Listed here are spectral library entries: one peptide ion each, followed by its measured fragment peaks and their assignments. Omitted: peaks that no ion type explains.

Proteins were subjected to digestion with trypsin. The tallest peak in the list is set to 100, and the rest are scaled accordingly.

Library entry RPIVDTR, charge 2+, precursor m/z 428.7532
• 157.108 — 11 = y1-H2O
• 158.093 — 6 = y1-NH3
• 175.119 — 14 = y1
• 183.149 — 3 = internal-PI-CO
• 211.145 — 3 = internal-PI
• 237.135 — 3 = b2-NH3
• 258.155 — 2 = y2-H2O
• 259.140 — 5 = y2-NH3
• 276.167 — 100 = y2
• 350.703 — 2 = y6^2
• 419.748 — 2 = precursor-H2O^2
• 420.240 — 2 = precursor-NH3^2
• 425.241 — 2 = internal-PIVD
• 466.317 — 3 = b4
• 490.264 — 2 = y4
• 563.329 — 2 = b5-H2O
• 564.316 — 11 = b5-NH3
• 581.341 — 53 = b5
• 603.344 — 5 = y5
• 682.390 — 2 = b6
• 700.399 — 11 = y6
Confidence in the match: 0.99

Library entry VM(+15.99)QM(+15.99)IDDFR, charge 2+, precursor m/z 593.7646
• 120.081 — 20 = imm(F)
• 158.093 — 7 = y1-NH3
• 175.119 — 44 = y1
• 183.112 — 17 = b2-CH4SO
• 247.111 — 16 = b2
• 305.161 — 5 = y2-NH3
• 311.172 — 4 = b3-CH4SO
• 322.187 — 100 = y2
• 375.168 — 6 = b3
• 437.215 — 14 = y3
• 552.239 — 13 = y4
• 665.325 — 20 = y5
• 748.362 — 19 = y6-CH4SO
• 812.364 — 10 = y6
• 876.421 — 28 = y7-CH4SO
• 923.394 — 5 = y7-NH3
• 940.419 — 9 = y7
Confidence in the match: 0.99